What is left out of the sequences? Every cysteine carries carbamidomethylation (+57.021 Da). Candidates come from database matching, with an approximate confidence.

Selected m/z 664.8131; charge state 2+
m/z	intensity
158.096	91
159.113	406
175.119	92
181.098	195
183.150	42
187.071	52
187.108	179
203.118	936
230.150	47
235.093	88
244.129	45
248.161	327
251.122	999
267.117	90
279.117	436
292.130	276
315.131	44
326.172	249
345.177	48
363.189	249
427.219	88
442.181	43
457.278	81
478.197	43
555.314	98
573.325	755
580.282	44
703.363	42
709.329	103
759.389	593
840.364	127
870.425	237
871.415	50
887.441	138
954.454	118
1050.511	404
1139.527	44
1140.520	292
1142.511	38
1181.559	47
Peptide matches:
1. FMYQGEPIDTK, firm
Chemical formula: C60H89N13O19S; Monoisotopic mass: 1327.6118 Da; Precursor mass error: -0.1 ppm; Matched intensity: 63%; Source protein: Uncharacterized protein (THAPSDRAFT_10661, B8CE63); Observed mass: 1327.612 Da; Order not fixed by the main ion series: G5-E6, P7-I8, T10-K11
Matched peaks: 187.071 is internal GE, 230.150 is y2-H2O, 248.161 is y2, 251.122 is a2, 279.117 is b2, 292.130 is internal YQ, 315.131 is internal QGE, 326.172 is internal PID, 345.177 is y3-H2O, 363.189 is y3, 427.219 is internal PIDT, 442.181 is b3, 478.197 is internal YQGE, 555.314 is y5-H2O, 573.325 is y5, 759.389 is y7, 870.425 is y8-NH3, 887.441 is y8, 1050.511 is y9, 1181.559 is y10

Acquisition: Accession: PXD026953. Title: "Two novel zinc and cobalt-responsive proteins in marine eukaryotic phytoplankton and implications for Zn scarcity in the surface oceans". The sample: organism: Thalassiosira pseudonana; strain: CCMP1335; material: whole cells; treatment: cobalt added (no zinc); time: log phase; medium: EDTA-buffered trace metal seawater medium. The digest was prepared with trypsin. These spectra were measured on Q Exactive.